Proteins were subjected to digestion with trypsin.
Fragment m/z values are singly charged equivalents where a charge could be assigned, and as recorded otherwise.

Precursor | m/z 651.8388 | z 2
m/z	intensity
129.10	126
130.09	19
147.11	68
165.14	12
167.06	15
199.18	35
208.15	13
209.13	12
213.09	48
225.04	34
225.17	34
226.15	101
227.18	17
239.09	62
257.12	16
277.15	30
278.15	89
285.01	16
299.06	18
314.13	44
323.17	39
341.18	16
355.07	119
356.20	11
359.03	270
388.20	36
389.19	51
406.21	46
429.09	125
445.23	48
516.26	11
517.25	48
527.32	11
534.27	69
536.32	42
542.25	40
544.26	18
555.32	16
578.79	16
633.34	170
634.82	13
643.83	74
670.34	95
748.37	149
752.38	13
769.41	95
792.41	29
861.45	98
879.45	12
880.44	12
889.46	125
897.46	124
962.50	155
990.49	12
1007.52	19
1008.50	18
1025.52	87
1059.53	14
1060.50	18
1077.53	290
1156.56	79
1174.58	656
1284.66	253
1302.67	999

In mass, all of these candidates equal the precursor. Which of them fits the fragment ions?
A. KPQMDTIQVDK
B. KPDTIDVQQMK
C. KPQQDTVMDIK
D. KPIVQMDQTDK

The answer is B.

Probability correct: 0.99
Assigned peaks: 129.10 (y1-H2O), 130.09 (y1-NH3), 147.11 (y1), 208.15 (b2-H2O), 209.13 (b2-NH3), 213.09 (int(PD)), 226.15 (b2), 257.12 (int(QQ)), 278.15 (y2), 314.13 (int(PDT)), 323.17 (b3-H2O), 341.18 (b3), 388.20 (y3-H2O), 389.19 (y3-NH3), 406.21 (y3), 516.26 (y4-H2O), 517.25 (y4-NH3), 527.32 (a5), 534.27 (y4), 542.25 (int(PDTID)), 555.32 (b5), 578.79 (b10++), 633.34 (y5), 670.34 (b6), 748.37 (y6), 752.38 (b7-NH3), 769.41 (b7), 861.45 (y7), 879.45 (b8-H2O), 880.44 (b8-NH3), 897.46 (b8), 962.50 (y8), 1007.52 (b9-H2O), 1008.50 (b9-NH3), 1025.52 (b9), 1059.53 (y9-H2O), 1060.50 (y9-NH3), 1077.53 (y9), 1156.56 (b10), 1174.58 (y10), 1302.67 (p)